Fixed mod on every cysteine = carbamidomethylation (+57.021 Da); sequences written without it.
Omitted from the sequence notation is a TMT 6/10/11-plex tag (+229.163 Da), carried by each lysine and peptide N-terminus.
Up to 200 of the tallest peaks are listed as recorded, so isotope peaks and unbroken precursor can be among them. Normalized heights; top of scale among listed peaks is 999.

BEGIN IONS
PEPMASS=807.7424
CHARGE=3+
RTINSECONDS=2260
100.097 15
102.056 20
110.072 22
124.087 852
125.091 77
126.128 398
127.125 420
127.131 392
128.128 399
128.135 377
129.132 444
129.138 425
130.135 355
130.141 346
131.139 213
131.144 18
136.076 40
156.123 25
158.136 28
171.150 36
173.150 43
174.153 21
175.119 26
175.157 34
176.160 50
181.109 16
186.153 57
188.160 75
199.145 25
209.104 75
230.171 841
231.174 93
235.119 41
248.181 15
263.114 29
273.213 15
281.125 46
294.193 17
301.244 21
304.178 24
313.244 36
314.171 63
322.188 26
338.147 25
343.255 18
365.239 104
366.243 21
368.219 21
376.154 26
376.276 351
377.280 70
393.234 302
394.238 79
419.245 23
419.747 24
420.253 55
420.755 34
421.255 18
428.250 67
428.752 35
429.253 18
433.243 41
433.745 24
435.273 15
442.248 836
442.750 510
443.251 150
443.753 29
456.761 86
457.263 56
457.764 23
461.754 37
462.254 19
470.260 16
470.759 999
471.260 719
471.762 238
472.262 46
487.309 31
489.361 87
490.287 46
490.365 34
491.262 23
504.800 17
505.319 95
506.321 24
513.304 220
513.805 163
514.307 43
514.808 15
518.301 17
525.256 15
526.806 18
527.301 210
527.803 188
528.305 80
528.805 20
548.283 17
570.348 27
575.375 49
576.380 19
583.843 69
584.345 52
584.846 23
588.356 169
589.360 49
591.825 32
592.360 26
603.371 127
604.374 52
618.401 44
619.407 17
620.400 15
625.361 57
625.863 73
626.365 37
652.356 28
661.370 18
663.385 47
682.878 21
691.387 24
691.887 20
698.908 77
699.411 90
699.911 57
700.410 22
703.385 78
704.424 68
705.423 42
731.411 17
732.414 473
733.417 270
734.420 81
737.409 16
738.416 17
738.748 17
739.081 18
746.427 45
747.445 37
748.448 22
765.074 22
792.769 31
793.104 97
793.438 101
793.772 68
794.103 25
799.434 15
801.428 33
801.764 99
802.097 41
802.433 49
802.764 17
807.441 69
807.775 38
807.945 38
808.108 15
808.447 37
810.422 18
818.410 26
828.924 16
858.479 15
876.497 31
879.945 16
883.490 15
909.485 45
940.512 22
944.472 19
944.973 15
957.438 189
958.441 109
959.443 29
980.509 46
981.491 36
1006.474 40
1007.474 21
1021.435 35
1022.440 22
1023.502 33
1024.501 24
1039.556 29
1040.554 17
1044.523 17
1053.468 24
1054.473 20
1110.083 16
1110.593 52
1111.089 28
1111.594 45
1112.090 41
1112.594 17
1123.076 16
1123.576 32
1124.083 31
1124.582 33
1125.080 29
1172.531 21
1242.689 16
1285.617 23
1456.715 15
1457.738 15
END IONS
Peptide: YPIE(me)HGVVTNWDDM(ox)EK, leaning
Peak identities: immonium E (102.056), immonium H (110.072), tag reporter (126.128), tag reporter (127.125), tag reporter (127.131), tag reporter (128.128), tag reporter (128.135), tag reporter (129.132), tag reporter (129.138), tag reporter (130.135), tag reporter (130.141), tag reporter (131.139), tag reporter (131.144), immonium Y (136.076), tag ion (230.171), tag ion isotope (231.174), E(me)HG internal (338.147), a1 (365.239), a1 isotope (366.243), y1 (376.276), y1 isotope (377.280), b1 (393.234), b1 isotope (394.238), b5-H2O++ (433.243), b5-H2O++ isotope (433.745), b5++ (442.248), b5++ isotope (442.750), b5++ 2nd isotope (443.251), b5++ 3rd isotope (443.753), b6-H2O++ (461.754), b6-H2O++ isotope (462.254), b6++ (470.759), b6++ isotope (471.260), b6++ 2nd isotope (471.762), b6++ 3rd isotope (472.262), y2-H2O (487.309), b2 (490.287), PIE(me)H internal (491.262), y2 (505.319), y2 isotope (506.321), PIE(me)HG internal (548.283), a3 (575.375), a3 isotope (576.380), y3-CH4SO (588.356), y3-CH4SO isotope (589.360), b3 (603.371), b3 isotope (604.374), y3 (652.356), y4-CH4SO (703.385), b4 (746.427), y5-CH4SO (818.410), b5 (883.490), b6 (940.512)

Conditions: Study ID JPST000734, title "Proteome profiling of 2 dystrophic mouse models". The analysed material came from Mus musculus. Conditions of this sample: strain: C57BL/6 background; material: tibialis anterior muscle; health: mixed: healthy and Duchenne muscular dystrophy models; multiplexed genotypes: wild type, mdx, mdx52 (3 mice each); fraction: IEF fraction 42. Protease for the digest: trypsin. The instrument in this experiment was Q Exactive; ions were fragmented by HCD.